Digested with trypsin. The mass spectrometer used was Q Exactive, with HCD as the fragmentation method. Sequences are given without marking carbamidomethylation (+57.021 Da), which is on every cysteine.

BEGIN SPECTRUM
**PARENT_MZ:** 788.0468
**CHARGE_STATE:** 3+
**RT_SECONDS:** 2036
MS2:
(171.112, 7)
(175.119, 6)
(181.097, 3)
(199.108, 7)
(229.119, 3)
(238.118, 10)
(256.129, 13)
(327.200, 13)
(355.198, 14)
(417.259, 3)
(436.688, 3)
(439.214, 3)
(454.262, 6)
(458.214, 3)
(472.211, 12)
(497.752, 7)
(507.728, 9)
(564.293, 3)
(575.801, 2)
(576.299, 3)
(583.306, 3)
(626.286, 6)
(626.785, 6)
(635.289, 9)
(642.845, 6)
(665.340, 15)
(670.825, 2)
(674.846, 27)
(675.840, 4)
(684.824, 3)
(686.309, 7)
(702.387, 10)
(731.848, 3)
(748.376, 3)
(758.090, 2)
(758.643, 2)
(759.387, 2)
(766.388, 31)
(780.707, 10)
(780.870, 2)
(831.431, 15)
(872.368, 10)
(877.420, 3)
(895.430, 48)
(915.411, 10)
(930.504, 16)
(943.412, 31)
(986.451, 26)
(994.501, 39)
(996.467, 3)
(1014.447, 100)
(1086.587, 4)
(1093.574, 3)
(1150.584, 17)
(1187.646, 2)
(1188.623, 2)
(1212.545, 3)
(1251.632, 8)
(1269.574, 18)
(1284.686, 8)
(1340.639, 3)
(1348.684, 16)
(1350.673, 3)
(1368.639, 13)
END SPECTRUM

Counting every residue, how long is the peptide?
21 residues in total.

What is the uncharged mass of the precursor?
2361.119 Da, from (m/z − 1.00728) × 3.

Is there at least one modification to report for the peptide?
Yes, it is modified: oxidation on M19 and a diglycine remnant of ubiquitin on K20.

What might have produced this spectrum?
- GVRDEEEGAAPTGVVETTM(ox)K(gg)R	secure

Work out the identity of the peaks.
175.119 y1 +R, 417.259 y2 +K(gg), 564.293 y3 +M(ox), 665.340 y4 +T, 766.388 y5 +T, 895.430 y6 +E, 994.501 y7 +V, 497.752 y7 2+, 1093.574 y8 +V, 1150.584 y9 +G, 575.801 y9 2+, 1251.632 y10 +T, 1348.684 y11 +P, 674.846 y11 2+, 686.309 b6, 872.368 b8 +EG, 436.688 b8 2+, 943.412 b9 +A, 472.211 b9 2+, 1014.447 b10 +A, 507.728 b10 2+, 1212.545 b12 +PT, 1269.574 b13 +G, 635.289 b13 2+, 1368.639 b14 +V, 684.824 b14 2+, 702.387 y5-CH4SO, 748.376 y5-H2O, 831.431 y6-CH4SO, 877.420 y6-H2O, 439.214 y6-H2O 2+, 930.504 y7-CH4SO, 1086.587 y9-CH4SO, 1187.646 y10-CH4SO, 1284.686 y11-CH4SO, 642.845 y11-CH4SO 2+, 626.286 b13-H2O 2+, 626.785 b13-NH3 2+, 915.411 a9, 986.451 a10, 1340.639 a14, 171.112 int. PT-CO, 181.097 int. PT-H2O, 199.108 int. PT, 229.119 int. VE, 238.118 int. PTG-H2O, 256.129 int. PTG, 355.198 int. PTGV, 583.306 int. PTGVVE

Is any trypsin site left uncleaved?
The number of missed sites is 1: after R3.